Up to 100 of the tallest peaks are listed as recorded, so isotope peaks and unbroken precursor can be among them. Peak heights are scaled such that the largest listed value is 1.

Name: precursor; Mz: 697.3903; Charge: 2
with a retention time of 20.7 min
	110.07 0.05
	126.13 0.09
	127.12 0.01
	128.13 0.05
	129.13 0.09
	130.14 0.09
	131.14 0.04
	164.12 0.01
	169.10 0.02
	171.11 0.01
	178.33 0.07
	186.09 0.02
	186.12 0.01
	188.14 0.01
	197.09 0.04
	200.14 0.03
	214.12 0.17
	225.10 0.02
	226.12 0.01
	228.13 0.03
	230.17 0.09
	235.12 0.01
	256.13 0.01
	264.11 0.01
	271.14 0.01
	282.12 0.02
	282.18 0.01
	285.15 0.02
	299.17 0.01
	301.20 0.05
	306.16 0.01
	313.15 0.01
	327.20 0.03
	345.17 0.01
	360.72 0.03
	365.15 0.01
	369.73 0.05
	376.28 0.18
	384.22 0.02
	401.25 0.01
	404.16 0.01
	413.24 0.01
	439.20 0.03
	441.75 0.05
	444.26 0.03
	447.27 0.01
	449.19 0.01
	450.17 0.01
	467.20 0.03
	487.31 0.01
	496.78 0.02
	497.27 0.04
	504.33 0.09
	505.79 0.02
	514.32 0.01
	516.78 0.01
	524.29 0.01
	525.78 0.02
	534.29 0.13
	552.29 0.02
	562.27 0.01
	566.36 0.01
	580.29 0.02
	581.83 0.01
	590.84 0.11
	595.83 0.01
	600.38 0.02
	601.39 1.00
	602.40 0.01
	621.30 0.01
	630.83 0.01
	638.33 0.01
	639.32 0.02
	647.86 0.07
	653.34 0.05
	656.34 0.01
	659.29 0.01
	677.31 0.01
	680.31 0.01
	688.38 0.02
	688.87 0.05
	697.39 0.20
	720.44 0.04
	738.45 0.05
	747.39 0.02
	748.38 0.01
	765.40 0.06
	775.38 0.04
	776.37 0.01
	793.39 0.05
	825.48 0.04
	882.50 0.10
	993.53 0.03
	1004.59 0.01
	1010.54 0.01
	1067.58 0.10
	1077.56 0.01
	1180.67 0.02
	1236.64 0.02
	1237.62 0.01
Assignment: VNIGQGSHPQK[TMT6plex]
Conf.: very strong
Competing matches: none close
Modifications: a TMT 6/10/11-plex tag on K11; Molecular formula: C57[13C]4H101N18[15N]O18; Error: -1.2 ppm; Bonds covered: 10 of 10; Organism: Homo sapiens
Matched peaks: 110.07 [immonium H], 126.13 [tag reporter], 127.12 [tag reporter], 128.13 [tag reporter], 129.13 [tag reporter], 130.14 [tag reporter], 131.14 [tag reporter], 171.11 [int. IG], 186.09 [int. GQ], 186.12 [a2], 197.09 [b2-17], 200.14 [int. NI-28], 214.12 [b2], 225.10 [int. SH], 226.12 [int. PQ], 228.13 [int. NI], 230.17 [tag ion], 235.12 [int. HP], 264.11 [int. GSH-18], 282.12 [int. GSH], 285.15 [int. NIG], 299.17 [int. IGQ], 327.20 [b3], 376.28 [y1], 384.22 [b4], 413.24 [y5^2], 441.75 [y6^2], 487.31 [y2-17], 496.78 [y7-18^2], 497.27 [y7-17^2], 504.33 [y2], 505.79 [y7^2], 525.78 [y8-17^2], 534.29 [y8^2], 581.83 [y9-18^2], 590.84 [y9^2], 601.39 [y3], 602.40 [y3+i], 638.33 [b7-18], 647.86 [y10^2], 656.34 [b7], 688.38 [p-18^2], 688.87 [p-17^2], 697.39 [p^2], 720.44 [y4-18], 738.45 [y4], 765.40 [a8], 775.38 [b8-18], 776.37 [b8-17], 793.39 [b8], 825.48 [y5], 882.50 [y6], 993.53 [y7-17], 1067.58 [y8]

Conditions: Sample origin: Homo sapiens. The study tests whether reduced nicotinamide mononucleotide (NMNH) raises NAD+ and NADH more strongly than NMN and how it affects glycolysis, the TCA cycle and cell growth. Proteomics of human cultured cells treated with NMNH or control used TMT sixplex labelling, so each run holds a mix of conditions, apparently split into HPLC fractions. Sample details: material: cultured cells. The enzyme used for digestion was trypsin. Instrument and fragmentation method: Orbitrap Fusion Lumos, HCD.